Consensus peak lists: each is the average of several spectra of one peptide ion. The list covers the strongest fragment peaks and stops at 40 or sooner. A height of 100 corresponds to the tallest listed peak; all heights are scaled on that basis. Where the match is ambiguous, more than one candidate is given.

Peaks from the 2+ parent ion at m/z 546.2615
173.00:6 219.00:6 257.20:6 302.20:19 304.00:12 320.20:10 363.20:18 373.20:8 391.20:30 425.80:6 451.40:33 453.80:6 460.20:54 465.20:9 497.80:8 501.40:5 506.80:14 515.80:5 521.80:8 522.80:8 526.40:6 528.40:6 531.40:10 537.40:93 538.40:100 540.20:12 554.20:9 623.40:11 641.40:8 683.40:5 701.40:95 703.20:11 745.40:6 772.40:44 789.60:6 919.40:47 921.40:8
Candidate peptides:
* ATFAYSFER | 99%
Mods: none; Theoretical neutral mass: 1090.5084 Da; Explained intensity: 81%; Backbone bonds with an ion: 6 of 8; Order not shown by the fragments: A1-T2, E8-R9
Peak labels:
| m/z | ion |
|---|---|
| 304.00 | y2 |
| 451.40 | y3 |
| 538.40 | y4 |
| 701.40 | y5 |
| 772.40 | y6 |
| 919.40 | y7 |
| 460.20 | y7++ |
| 173.00 | b2 |
| 320.20 | b3 |
| 391.20 | b4 |
| 554.20 | b5 |
| 641.40 | b6 |
| 683.40 | y5-H2O |
| 302.20 | b3-H2O |
| 373.20 | b4-H2O |
| 623.40 | b6-H2O |
| 363.20 | a4 |
| 526.40 | a5 |
| 537.40 | precursor-H2O++ |

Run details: The sample was prepared from Danio rerio. The experiment used CID for fragmentation. Fragments were measured at unit resolution, so match them within 0.5 m/z.